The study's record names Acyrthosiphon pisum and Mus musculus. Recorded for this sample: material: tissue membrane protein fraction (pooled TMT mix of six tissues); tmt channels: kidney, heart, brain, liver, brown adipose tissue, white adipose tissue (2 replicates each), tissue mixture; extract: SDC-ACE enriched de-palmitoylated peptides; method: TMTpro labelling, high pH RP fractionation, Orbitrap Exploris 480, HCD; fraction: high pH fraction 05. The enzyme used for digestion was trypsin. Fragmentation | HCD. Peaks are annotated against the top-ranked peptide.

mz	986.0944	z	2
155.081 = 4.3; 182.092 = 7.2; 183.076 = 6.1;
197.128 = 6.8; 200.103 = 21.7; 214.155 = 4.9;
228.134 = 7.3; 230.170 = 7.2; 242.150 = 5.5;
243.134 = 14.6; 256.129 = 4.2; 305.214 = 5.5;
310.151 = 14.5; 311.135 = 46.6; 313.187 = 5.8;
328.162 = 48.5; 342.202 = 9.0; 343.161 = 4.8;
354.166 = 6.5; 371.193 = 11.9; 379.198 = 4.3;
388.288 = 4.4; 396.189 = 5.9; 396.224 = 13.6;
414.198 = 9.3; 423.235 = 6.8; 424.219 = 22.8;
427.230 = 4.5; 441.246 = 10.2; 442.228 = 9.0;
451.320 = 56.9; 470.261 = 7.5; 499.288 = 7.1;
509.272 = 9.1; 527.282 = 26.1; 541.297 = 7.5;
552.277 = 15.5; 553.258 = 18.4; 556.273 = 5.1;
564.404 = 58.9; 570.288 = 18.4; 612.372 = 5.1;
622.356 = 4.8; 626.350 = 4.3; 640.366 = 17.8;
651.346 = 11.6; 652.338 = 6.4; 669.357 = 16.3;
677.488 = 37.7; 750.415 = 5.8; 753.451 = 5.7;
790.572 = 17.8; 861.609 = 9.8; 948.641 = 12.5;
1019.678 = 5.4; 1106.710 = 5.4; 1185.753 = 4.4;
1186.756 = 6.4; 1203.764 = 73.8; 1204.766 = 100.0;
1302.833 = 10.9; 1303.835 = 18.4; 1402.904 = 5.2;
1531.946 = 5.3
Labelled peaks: 451.320: y1 +K(+304.21) | 564.404: y2 +I | 677.488: y3 +I | 790.572: y4 +L | 861.609: y5 +A | 948.641: y6 +S | 1019.678: y7 +A | 1106.710: y8 +S | 1203.764: y9 +P | 1302.833: y10 +V | 200.103: b2 +QA | 328.162: b3 +Q | 441.246: b4 +I | 570.288: b5 +E | 669.357: b6 +V | 1185.753: y9-18 | 182.092: b2-18 | 183.076: b2-17 | 310.151: b3-18 | 311.135: b3-17 | 423.235: b4-18 | 424.219: b4-17 | 552.277: b5-18 | 553.258: b5-17 | 651.346: b6-18 | 750.415: b7-18 | 197.128: int(VP) | 214.155: int(QI-28) | 242.150: int(QI) | 243.134: int(IE) | 256.129: int(PSA) | 313.187: int(AQI) | 342.202: int(IEV) | 343.161: int(PSAS) | 371.193: int(QIE) | 414.198: int(PSASA) | 442.228: int(AQIE) | 470.261: int(QIEV) | 527.282: int(PSASAL) | 305.214: cleaved tag | 1186.756: y9-18 iso1 | 1204.766: y9 iso1
Sequence: QAQIEVVPSASALIIK(+304.21) (secure)
Elemental formula: C83[13C]7H156N20[15N]2O26 | Calculated monoisotopic mass: 1970.1737 Da | Bond coverage: 14 of 15 | Observed mass: 1970.174 Da